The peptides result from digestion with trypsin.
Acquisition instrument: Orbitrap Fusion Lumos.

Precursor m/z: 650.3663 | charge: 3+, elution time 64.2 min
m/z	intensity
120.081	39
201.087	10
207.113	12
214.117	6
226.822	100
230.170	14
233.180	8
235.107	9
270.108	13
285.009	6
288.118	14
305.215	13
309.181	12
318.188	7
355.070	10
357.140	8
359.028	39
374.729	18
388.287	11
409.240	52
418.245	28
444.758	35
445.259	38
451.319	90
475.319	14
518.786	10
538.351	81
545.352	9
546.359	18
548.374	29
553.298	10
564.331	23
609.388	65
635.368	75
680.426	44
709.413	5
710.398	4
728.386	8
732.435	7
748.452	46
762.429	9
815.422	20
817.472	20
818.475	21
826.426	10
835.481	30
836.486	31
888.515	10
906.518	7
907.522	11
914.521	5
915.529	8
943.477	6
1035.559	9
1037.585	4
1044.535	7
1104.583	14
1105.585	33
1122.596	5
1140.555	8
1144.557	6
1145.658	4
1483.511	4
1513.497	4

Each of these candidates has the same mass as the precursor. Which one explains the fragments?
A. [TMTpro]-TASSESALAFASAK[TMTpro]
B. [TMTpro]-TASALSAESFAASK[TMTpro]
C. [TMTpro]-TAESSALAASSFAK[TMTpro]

[TMTpro]-TASALSAESFAASK[TMTpro], option B. Looking at matched b and y ions, we get 5 for A, 12 for B and 3 for C.

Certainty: 99%
Fragment assignments:
y_1	451.319
y_2	538.351
b_4	635.368
y_3	609.388
b_5	748.452
y_4	680.426
F immonium	120.081
b_6 isotope	836.486
b_6	835.481
b_3	564.331
b_6-H2O isotope	818.475
b_6-H2O	817.472
int. SAE	288.118
b_9-H2O	1104.583
int. SAE-H2O	270.108
tag ion	305.215
int. SF-CO	207.113
int. AE	201.087
b_7-H2O	888.515
int. SF	235.107
b_8	1035.559
y_12-NH3^2	728.386
b_7	906.518
b_9	1122.596
y_6	914.521